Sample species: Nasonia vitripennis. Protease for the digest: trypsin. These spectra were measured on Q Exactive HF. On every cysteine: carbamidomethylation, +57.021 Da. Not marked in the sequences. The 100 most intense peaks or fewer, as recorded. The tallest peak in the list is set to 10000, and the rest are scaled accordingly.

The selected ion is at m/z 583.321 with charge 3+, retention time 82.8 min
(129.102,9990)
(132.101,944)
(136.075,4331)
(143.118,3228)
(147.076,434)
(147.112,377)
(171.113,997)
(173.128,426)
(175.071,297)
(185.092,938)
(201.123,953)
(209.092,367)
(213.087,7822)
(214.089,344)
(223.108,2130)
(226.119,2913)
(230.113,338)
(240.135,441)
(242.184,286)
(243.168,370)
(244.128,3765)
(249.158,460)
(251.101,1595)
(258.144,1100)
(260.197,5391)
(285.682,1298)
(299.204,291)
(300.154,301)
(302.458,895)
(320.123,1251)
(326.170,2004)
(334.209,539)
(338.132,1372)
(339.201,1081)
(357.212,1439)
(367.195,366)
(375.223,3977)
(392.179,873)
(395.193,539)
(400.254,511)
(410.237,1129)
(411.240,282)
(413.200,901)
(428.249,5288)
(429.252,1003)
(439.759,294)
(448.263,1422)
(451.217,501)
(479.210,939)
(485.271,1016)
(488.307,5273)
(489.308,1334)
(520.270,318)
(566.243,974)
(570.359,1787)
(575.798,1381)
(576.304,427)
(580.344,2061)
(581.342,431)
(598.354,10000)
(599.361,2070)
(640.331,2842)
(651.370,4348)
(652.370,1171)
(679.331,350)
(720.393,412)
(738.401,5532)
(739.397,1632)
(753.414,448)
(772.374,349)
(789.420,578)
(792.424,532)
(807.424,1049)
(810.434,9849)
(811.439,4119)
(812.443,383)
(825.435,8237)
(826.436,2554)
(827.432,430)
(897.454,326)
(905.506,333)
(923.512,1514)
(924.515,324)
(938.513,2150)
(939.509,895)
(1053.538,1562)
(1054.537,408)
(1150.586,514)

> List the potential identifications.
GLKEGLPDLSSYLDKL
Conf.: 99%

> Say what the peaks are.
mz,ion
598.354,b6
810.434,b8
825.435,y7
213.087,int PD
738.401,y6
260.197,y2
428.249,b4
488.307,y4
651.370,y5
136.075,immonium Y
811.439,b8 isotope
375.223,y3
244.128,int DK
143.118,a2
826.436,y7 isotope
938.513,y8
223.108,int SY-CO
599.361,b6 isotope
580.344,b6-H2O
326.170,int LPD
570.359,a6
251.101,int SY
1053.538,y9
923.512,b9
357.212,y3-H2O
575.798,y10^2
338.132,int SSY
489.308,y4 isotope
320.123,int SSY-H2O
652.370,y5 isotope
410.237,b4-H2O
258.144,int KE
339.201,b7-H2O^2
807.424,y7-H2O
485.271,b5
429.252,b4 isotope
171.113,b2
201.123,int LS
132.101,y1
479.210,int SYLD
185.092,int PD-CO
413.200,int PDLS
939.509,y8 isotope
392.179,int YLD
789.420,y14^2
792.424,b8-H2O
1150.586,y10
400.254,a4
451.217,int LSSY
240.135,int KE-H2O
147.076,int SS-CO
581.342,b6-H2O isotope
827.432,y7 2nd isotope
576.304,y10^2 isotope
173.128,int LS-CO
720.393,y6-H2O
1054.537,y9 isotope
812.443,b8 2nd isotope
243.168,y2-NH3
214.089,int PD isotope
905.506,b9-H2O
924.515,b9 isotope
300.154,int EGL
175.071,int SS
299.204,b3
242.184,y2-H2O
411.240,b4-H2O isotope

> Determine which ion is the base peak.
Ion: b6. m/z: 598.354. Corresponds to the first 6 residues (GLKEGL), charge 1+.

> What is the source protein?
Tr-type G domain-containing protein (A0A7M7G7I0), residues 829 to 844.